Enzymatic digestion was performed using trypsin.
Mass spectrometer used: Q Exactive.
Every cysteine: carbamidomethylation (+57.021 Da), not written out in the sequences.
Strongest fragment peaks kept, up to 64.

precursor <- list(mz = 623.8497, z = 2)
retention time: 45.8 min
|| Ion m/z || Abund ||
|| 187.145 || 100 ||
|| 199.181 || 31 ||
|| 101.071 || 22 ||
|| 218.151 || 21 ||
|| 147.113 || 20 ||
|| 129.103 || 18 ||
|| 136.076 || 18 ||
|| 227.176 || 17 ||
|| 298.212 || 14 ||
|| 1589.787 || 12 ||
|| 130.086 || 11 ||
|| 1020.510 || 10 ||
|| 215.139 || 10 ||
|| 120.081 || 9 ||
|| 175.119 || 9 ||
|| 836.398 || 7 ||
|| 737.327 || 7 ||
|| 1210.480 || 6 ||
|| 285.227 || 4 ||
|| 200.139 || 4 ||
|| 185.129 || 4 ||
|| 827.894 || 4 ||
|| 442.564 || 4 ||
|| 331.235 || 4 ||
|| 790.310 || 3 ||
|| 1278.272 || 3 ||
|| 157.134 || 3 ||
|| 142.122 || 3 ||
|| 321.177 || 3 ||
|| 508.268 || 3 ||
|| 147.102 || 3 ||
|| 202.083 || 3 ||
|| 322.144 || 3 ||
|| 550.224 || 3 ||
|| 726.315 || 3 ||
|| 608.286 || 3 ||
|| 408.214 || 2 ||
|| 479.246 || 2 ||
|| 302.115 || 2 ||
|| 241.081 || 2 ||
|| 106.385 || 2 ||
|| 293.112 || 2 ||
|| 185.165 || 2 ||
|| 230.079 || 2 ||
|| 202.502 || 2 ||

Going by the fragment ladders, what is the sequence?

The precursor has m/z 623.8497 and charge 2+, which gives a neutral mass of 1245.685 Da.

y ladder (C-terminus first), start = water + proton (19.018):
y1 147.113: +128.095 = K
y3 321.177: +174.064 = a gap consistent with S + S
y4 408.214: +87.037 = S
y5 479.246: +71.032 = A
y6 608.286: +129.040 = E
y7 737.327: +129.041 = E
y8 836.398: +99.071 = V
y10 1020.510: +184.112 = tentatively A + L/I, order unknown
Last y -> MH+ (whole peptide): 226.18 = a gap consistent with L/I + L/I

Take a proton (1.007) as the start and read the b series from the N-terminus:
b2 227.176: +226.169 = a gap consistent with L/I + L/I
b3 298.212: +71.036 = A

Given the precursor mass, the b ion at 298.212 and the y ion at 836.398 break bonds that are 113.09 apart: L/I

Combined: <226.169>ALVEEAS<174.064>K. These steps give only the mass of each gap. L is written for L/I.

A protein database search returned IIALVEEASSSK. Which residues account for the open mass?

The gap of 226.169 is II, calculated 226.168.
The gap of 174.064 is SS, calculated 174.064.
Total: 1245.682 Da calculated, 1245.685 Da from the precursor.

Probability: 99%
Fragment annotation: 129.10 y1-H2O+ | 130.09 y1-NH3+ | 147.11 y1+ | 199.18 a2+ | 227.18 b2+ | 298.21 b3+ | 321.18 y3+ | 408.21 y4+ | 479.25 y5+ | 608.29 y6+ | 737.33 y7+ | 836.40 y8+ | 1020.51 y10+